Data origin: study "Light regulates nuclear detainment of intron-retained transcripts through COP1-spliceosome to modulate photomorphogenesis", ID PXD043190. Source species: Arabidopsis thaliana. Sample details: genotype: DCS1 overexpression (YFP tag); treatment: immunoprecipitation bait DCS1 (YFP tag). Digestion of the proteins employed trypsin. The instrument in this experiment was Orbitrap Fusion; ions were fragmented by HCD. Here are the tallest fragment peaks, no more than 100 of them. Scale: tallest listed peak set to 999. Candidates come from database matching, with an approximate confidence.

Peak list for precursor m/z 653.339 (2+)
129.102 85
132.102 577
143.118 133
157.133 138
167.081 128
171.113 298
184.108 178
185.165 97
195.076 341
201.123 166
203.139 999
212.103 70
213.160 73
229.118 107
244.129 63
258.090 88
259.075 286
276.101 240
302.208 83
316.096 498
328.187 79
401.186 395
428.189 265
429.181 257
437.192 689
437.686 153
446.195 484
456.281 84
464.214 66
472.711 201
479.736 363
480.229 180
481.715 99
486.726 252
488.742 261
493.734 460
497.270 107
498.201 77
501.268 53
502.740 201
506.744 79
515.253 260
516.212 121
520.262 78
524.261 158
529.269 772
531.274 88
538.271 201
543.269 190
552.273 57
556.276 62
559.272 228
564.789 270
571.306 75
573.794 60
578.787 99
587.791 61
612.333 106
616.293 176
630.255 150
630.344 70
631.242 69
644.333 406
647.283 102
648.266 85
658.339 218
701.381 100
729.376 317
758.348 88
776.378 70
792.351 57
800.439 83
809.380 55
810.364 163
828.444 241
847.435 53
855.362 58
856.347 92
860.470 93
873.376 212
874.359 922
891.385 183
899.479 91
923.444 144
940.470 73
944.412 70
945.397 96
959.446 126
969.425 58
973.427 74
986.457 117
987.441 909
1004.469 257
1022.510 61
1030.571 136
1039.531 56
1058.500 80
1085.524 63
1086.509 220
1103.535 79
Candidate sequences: {"QM[Oxidation]GLSDKDIVAL": "near certain, 99%"}
Formula: C55H96N14O20S | Monoisotopic mass: 1304.6646 Da | Backbone bonds with an ion: 7 of 11 | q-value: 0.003 | Observed mass: 1304.663 Da | Cleavage: one end was not made by the enzyme
Ions assigned:
- 132.102: y1 +L
- 203.139: y2 +A
- 302.208: y3 +V
- 860.470: y8
- 1030.571: y10 +GL
- 276.101: b2 +QM[Oxidation]
- 648.266: b6
- 891.385: b8 +KD
- 446.195: b8++
- 1004.469: b9 +I
- 502.740: b9++
- 1103.535: b10 +V
- 552.273: b10++
- 587.791: b11++ +A
- 212.103: b2-CH4SO
- 258.090: b2-H2O
- 259.075: b2-NH3
- 316.096: b3-NH3
- 429.181: b4-NH3
- 516.212: b5-NH3
- 630.255: b6-H2O
- 631.242: b6-NH3
- 758.348: b7-H2O
- 873.376: b8-H2O
- 874.359: b8-NH3
- 437.192: b8-H2O++
- 437.686: b8-NH3++
- 940.470: b9-CH4SO
- 986.457: b9-H2O
- 987.441: b9-NH3
- 493.734: b9-H2O++
- 1085.524: b10-H2O
- 1086.509: b10-NH3
- 543.269: b10-H2O++
- 578.787: b11-H2O++
- 644.333: precursor-H2O++
- 143.118: internal GL-CO
- 171.113: internal GL
- 185.165: internal IV-CO
- 201.123: internal LS
- 213.160: internal IV
- 229.118: internal DI
- 244.129: internal DK
- 328.187: internal DIV
- 456.281: internal KDIV